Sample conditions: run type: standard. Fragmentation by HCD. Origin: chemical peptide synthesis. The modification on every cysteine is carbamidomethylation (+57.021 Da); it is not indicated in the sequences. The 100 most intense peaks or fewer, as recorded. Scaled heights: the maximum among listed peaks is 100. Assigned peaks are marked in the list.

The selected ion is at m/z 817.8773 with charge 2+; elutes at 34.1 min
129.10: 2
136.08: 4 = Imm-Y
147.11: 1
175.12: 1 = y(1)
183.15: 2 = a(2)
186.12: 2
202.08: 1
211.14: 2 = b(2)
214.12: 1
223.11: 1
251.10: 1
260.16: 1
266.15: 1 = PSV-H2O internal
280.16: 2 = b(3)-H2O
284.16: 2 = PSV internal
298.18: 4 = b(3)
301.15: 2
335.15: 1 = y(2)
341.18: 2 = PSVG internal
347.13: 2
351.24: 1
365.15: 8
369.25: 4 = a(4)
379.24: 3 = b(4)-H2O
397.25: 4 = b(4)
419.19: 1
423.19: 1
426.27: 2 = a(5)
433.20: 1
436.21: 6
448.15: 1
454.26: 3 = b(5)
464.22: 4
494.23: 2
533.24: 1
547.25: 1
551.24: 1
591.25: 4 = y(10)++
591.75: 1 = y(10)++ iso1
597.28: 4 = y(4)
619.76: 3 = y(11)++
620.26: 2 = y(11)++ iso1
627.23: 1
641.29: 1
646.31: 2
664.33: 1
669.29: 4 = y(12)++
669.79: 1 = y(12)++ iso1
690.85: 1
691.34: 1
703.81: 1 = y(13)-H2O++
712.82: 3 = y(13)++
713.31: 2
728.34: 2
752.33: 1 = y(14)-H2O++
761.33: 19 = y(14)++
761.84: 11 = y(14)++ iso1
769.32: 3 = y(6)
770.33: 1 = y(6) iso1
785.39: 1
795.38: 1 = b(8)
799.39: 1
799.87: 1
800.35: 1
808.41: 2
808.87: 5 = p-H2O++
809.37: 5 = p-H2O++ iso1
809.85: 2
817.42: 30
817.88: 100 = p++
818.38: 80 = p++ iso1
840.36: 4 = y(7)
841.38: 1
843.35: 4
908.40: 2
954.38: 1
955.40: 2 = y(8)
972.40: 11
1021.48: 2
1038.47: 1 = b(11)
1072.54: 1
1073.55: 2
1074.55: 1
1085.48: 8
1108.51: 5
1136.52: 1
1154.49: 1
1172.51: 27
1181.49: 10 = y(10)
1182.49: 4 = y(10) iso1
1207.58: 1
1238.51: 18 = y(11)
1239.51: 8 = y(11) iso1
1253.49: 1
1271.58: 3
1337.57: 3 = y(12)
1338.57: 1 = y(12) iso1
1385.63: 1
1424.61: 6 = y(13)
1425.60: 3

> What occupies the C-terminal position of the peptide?
Arginine [R].

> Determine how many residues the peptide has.
Residues: 15.

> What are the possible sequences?
LPSVGPEDAGDYVCR [almost certain]

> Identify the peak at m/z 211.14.
Identity of m/z 211.14: b(2) - the first 2 residues (LP), charge 1+.

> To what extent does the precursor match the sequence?
Taking 817.8776 as the calculated m/z, the error equals -0.4 ppm.

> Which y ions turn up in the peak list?
y1, y2, y4, y6, y7, y8, y10, y11, y12, y13 and y14.

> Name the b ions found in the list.
b2, b3, b4, b5, b8 and b11.